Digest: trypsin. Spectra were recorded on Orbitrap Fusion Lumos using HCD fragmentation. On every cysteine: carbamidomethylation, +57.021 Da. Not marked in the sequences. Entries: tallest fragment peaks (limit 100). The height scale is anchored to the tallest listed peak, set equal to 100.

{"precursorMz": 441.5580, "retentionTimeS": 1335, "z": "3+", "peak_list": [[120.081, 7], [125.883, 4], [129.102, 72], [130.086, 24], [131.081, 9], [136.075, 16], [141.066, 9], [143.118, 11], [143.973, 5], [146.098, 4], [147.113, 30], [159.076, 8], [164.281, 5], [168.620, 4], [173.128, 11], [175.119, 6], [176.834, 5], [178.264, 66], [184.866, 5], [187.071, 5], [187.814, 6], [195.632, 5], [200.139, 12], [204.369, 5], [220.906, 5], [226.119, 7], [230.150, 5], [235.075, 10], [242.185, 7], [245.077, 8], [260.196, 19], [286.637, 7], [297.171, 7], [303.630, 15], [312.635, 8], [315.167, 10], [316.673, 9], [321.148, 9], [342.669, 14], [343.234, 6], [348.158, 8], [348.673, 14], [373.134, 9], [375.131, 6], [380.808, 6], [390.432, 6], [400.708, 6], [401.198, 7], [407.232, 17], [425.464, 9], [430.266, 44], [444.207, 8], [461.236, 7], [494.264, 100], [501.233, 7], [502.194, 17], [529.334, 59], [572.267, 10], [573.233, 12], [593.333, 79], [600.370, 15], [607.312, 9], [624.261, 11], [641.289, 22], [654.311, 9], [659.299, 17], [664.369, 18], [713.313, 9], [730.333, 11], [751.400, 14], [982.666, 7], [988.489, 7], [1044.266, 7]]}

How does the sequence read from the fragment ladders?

Precursor: m/z 441.5580; charge: 3+; neutral mass: 1321.652 Da.

y ladder (C-terminus first), start = water + proton (19.018):
y1 147.113: +128.095 = K
y2 260.196: +113.083 = L/I
y3 407.232: +147.036 = M(+15.99)
y4 494.264: +87.032 = S
y5 593.333: +99.069 = V
y6 664.369: +71.036 = A
y7 751.400: +87.031 = S
Step from the final y ion to the whole peptide (MH+): 571.26 = a gap, not read here

b ladder as read from the N-terminus, with a proton (1.007) as the base:
b2 200.139: +199.132 = a gap consistent with A + K
b3 315.167: +115.028 = D
b4 444.207: +129.040 = E
b5 572.267: +128.060 = Q
b6 659.299: +87.032 = S
b7 730.333: +71.034 = A

Combined: {199.132}DEQSAVSM[Oxidation]LK. These steps give only the mass of each gap. Read L as L or I.

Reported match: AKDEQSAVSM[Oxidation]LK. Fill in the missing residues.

199.132 = AK (calculated 199.132)
Calculated mass 1321.655 Da; observed 1321.652 Da.

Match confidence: near certain
Peak labels: 129.102 = y1-H2O | 130.086 = y1-NH3 | 147.113 = y1 | 200.139 = b2 | 242.185 = y2-H2O | 260.196 = y2 | 286.637 = b5 2+ | 297.171 = y5 2+ | 315.167 = b3 | 321.148 = b6-H2O 2+ | 343.234 = y3-CH4SO | 348.158 = SM[Oxidation]L internal | 373.134 = DEQ internal | 407.232 = y3 | 430.266 = y4-CH4SO | 444.207 = b4 | 494.264 = y4 | 501.233 = KDEQ internal | 529.334 = y5-CH4SO | 572.267 = b5 | 593.333 = y5 | 600.370 = y6-CH4SO | 641.289 = b6-H2O | 659.299 = b6 | 664.369 = y6 | 713.313 = b7-NH3 | 730.333 = b7 | 751.400 = y7